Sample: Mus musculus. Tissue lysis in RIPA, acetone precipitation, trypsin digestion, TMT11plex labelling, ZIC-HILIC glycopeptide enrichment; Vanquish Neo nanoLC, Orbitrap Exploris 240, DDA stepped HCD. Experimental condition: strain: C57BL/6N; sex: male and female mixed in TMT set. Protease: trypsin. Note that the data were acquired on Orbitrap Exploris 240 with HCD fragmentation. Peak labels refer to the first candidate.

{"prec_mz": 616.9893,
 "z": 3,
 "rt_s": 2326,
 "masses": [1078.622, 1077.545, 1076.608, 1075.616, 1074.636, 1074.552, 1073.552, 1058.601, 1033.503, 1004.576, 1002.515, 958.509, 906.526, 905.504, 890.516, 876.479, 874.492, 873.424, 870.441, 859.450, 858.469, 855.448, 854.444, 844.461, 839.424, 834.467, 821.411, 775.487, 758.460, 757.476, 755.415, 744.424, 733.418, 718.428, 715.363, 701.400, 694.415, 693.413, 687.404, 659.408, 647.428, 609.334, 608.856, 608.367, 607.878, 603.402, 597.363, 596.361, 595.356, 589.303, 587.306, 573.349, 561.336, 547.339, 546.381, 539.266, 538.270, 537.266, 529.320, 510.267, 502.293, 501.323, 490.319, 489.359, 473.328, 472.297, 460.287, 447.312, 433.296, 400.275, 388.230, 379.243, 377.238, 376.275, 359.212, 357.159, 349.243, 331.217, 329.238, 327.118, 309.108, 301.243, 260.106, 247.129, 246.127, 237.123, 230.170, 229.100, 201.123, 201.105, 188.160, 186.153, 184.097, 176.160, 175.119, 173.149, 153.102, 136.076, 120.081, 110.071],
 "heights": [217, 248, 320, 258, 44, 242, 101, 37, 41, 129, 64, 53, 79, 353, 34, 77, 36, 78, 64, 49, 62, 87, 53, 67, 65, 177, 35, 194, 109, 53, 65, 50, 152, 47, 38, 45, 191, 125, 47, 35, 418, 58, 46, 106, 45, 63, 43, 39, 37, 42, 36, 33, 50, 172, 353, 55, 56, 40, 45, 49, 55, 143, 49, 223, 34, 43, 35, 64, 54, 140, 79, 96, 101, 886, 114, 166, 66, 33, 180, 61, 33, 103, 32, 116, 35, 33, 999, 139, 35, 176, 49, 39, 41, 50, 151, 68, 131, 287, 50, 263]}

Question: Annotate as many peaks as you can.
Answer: 376.28 y1, 489.36 y2, 603.40 y3, 718.43 y4, 510.27 b5, 609.33 b6, 839.42 b8, 701.40 y4-NH3, 821.41 b8-H2O, 110.07 H immonium, 136.08 Y immonium, 230.17 intact tag

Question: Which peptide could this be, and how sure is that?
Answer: TTGLHVTEYEDNLK[+229.1629] (high)

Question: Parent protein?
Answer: Electron transfer flavoprotein-ubiquinone oxidoreductase, mitochondrial (Etfdh, Q921G7), residues 426 to 439.